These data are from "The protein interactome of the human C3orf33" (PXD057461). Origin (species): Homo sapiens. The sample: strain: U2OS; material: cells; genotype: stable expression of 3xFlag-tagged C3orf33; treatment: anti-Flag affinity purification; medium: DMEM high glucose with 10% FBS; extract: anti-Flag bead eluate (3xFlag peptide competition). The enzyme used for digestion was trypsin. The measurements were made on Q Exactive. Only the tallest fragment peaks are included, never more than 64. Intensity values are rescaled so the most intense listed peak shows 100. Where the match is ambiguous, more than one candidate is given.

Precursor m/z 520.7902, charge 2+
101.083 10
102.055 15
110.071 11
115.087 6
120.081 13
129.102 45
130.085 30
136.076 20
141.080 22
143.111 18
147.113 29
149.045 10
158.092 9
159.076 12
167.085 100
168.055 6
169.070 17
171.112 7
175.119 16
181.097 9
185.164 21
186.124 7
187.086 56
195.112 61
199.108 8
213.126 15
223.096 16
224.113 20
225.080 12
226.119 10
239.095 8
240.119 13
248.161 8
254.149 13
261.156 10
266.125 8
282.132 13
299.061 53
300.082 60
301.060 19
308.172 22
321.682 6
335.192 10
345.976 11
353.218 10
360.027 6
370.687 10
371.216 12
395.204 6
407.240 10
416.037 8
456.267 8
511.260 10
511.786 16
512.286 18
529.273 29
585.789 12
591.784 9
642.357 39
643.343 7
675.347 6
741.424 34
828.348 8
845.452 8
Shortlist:
1) EGIVLH[Carbamidomethyl]STK | probable, 90%
Modifications: carbamidomethylation on H6 | Monoisotopic mass: 1039.5662 Da | Intensity explained: 30% | Observed mass: 1039.566 Da
Peak labels: 102.055 [a1]; 110.071 [Imm-H]; 129.102 [y1-H2O]; 130.085 [y1-NH3]; 147.113 [y1]; 159.076 [a2]; 248.161 [y2]; 321.682 [y5^2+]; 335.192 [y3]; 371.216 [y6^2+]; 395.204 [int(LH[Carbamidomethyl]S)]; 407.240 [int(VLH[Carbamidomethyl])]; 456.267 [y8^2+]; 511.260 [y4-H2O]; 511.786 [parent-H2O^2+]; 512.286 [parent-H2O^2+ isotope]; 529.273 [y4]; 642.357 [y5]; 741.424 [y6]